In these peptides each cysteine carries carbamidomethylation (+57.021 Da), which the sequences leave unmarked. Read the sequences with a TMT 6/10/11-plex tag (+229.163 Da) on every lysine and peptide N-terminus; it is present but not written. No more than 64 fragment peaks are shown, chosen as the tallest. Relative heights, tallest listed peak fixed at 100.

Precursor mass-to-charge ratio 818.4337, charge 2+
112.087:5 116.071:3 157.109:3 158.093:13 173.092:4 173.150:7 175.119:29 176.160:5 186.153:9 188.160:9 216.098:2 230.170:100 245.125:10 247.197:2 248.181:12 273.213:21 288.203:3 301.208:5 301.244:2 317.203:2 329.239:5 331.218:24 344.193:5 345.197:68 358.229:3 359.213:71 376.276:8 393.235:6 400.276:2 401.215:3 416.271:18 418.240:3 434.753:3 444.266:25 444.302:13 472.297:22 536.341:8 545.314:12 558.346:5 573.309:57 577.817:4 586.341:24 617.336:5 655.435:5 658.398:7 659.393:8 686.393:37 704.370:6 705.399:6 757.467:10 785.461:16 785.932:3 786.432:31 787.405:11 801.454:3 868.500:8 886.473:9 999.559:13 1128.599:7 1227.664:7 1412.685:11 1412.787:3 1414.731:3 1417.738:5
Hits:
- DVELVM[+15.9949]SQAGVSR 0.99
Modified residues: oxidation on M6 | Monoisotopic mass: 1634.8501 Da | Protein: Nascent polypeptide-associated complex subunit alpha-like UBA domain-containing protein (EMIHUDRAFT_421007, R1DCT2) | Neutral mass: 1634.853 Da | Order not shown by the fragments: Q8-A9, G10-S12
Peak identities:
y(1)	175.119
y(4)	418.240
y(6)	617.336
y(7)	704.370
b(1)	345.197
b(2)	444.266
b(3)	573.309
b(4)	686.393
b(5)	785.461
y(1)-H2O	157.109
y(1)-NH3	158.093
y(2)-NH3	245.125
y(3)-NH3	344.193
y(4)-NH3	401.215
y(8)-CH4SO	787.405
y(9)-CH4SO	886.473
y(10)-CH4SO	999.559
y(11)-CH4SO	1128.599
y(12)-CH4SO	1227.664
b(6)-CH4SO	868.500
a(1)	317.203
a(2)	416.271
a(3)	545.314
a(4)	658.398
a(5)	757.467
parent-CH4SO^2	786.432
Imm-R-NH3	112.087
intact tag	230.170

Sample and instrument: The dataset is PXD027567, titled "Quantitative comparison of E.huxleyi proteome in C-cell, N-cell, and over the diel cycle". Organism of origin: Emiliania huxleyi. Digested with trypsin. The spectra come from Q Exactive HF, and fragmentation was by HCD.